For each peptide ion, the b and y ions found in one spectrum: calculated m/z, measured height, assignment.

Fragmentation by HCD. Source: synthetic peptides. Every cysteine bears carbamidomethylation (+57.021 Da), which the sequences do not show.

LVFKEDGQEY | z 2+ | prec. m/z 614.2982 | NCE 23
[
picco 1015.437 int. 100 y8
picco 213.160 int. 57 b2
picco 1046.515 int. 40 b9
picco 917.473 int. 38 b8
picco 182.081 int. 34 y1
picco 523.761 int. 32 b9^2+
picco 311.124 int. 13 y2
picco 868.368 int. 10 y7
picco 459.240 int. 9 b8^2+
picco 508.222 int. 7 y8^2+
picco 732.393 int. 7 b6
picco 1114.505 int. 6 y9
picco 360.228 int. 4 b3
picco 789.414 int. 4 b7
picco 557.756 int. 3 y9^2+
picco 740.273 int. 2 y6
picco 617.366 int. 2 b5
picco 488.323 int. 2 b4
picco 496.204 int. 2 y4
picco 439.182 int. 1 y3
picco 611.231 int. 1 y5
]

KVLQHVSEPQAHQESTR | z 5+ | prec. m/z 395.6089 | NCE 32
[
picco 620.300 int. 100 y5
picco 396.740 int. 48 b7^2+
picco 492.241 int. 47 y4
picco 363.199 int. 46 y3
picco 606.372 int. 46 b5
picco 414.702 int. 42 y7^2+
picco 175.119 int. 37 y1
picco 276.167 int. 23 y2
picco 303.690 int. 23 b5^2+
picco 353.224 int. 16 b6^2+
picco 757.359 int. 15 y6
picco 705.441 int. 10 b6
picco 527.257 int. 8 y9^2+
picco 461.261 int. 8 b8^2+
picco 351.841 int. 7 y9^3+
picco 828.396 int. 6 y7
picco 921.515 int. 6 b8
picco 469.313 int. 5 b4
picco 228.171 int. 4 b2
picco 341.255 int. 3 b3
]

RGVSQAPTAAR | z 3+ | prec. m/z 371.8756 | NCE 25
[
picco 515.294 int. 100 y5
picco 528.289 int. 73 b5
picco 258.150 int. 47 y5^2+
picco 599.326 int. 27 b6
picco 418.241 int. 25 y4
picco 400.230 int. 12 b4
picco 317.193 int. 12 y3
picco 313.198 int. 11 b3
picco 586.331 int. 10 y6
picco 175.119 int. 6 y1
picco 264.648 int. 4 b5^2+
picco 300.167 int. 3 b6^2+
picco 246.156 int. 2 y2
picco 293.669 int. 1 y6^2+
picco 200.619 int. 1 b4^2+
picco 348.693 int. 1 b7^2+
picco 479.259 int. 1 y10^2+
picco 209.624 int. 1 y4^2+
picco 214.130 int. 1 b2
]

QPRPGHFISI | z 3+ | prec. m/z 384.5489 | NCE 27
[
picco 219.134 int. 100 y2
picco 132.102 int. 98 y1
picco 673.353 int. 89 b6
picco 337.180 int. 60 b6^2+
picco 337.187 int. 60 y6^2+
picco 410.714 int. 50 b7^2+
picco 110.071 int. 17 imm. H
picco 510.772 int. 15 b9^2+
picco 820.421 int. 11 b7
]

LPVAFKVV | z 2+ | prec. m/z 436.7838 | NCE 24
[
picco 380.242 int. 100 y7^2+
picco 662.424 int. 17 y6
picco 563.355 int. 15 y5
picco 211.144 int. 12 b2
picco 759.476 int. 11 y7
picco 378.244 int. 6 b7^2+
picco 492.318 int. 5 y4
picco 310.213 int. 4 b3
picco 755.481 int. 4 b7
picco 656.413 int. 4 b6
picco 118.086 int. 3 y1
picco 217.155 int. 3 y2
picco 381.250 int. 2 b4
picco 331.715 int. 2 y6^2+
picco 345.250 int. 2 y3
picco 528.318 int. 2 b5
picco 328.710 int. 1 b6^2+
picco 282.181 int. 1 y5^2+
]